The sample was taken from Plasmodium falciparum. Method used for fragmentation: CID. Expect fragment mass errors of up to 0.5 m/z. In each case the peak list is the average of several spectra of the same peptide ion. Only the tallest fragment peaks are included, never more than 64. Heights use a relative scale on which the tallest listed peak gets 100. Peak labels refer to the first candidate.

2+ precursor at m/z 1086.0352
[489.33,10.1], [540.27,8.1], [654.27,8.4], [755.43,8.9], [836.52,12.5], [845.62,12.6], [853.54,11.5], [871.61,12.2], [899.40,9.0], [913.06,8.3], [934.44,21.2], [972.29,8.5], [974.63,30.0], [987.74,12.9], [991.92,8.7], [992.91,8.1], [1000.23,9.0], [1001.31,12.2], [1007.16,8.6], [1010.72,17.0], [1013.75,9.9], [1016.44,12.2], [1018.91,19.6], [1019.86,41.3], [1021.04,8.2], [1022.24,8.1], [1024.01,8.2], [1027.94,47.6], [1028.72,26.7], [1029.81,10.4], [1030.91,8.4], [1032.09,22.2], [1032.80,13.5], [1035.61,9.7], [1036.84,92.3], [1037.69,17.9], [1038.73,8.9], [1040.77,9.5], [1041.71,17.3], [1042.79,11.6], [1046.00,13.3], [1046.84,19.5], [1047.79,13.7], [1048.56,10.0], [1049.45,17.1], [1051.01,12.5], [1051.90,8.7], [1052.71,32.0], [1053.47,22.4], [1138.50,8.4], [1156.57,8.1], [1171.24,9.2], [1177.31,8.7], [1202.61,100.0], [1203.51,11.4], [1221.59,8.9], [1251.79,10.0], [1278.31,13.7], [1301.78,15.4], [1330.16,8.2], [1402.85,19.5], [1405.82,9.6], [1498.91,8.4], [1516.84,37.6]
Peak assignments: y4 489.33, y7 +NEI 845.62, y8 +E 974.63, y10 +DI 1202.61, y11 +V 1301.78, y12 +T 1402.85, y13 +N 1516.84, b8-H3PO4 871.61, precursor-H3PO4++ 1036.84, y10 isotope 1203.51
Candidates, best first: {"QFVS(+79.97)INTVDIENEILTQK": "almost certain"}
Elemental formula: C92H152N23O35P
Theoretical neutral mass: 2170.0559 Da
Explained intensity: 32%
Bonds covered: 7 of 17
Stretches of unproven order: Q1-I5, D9-I10, N12-I14, L15-K18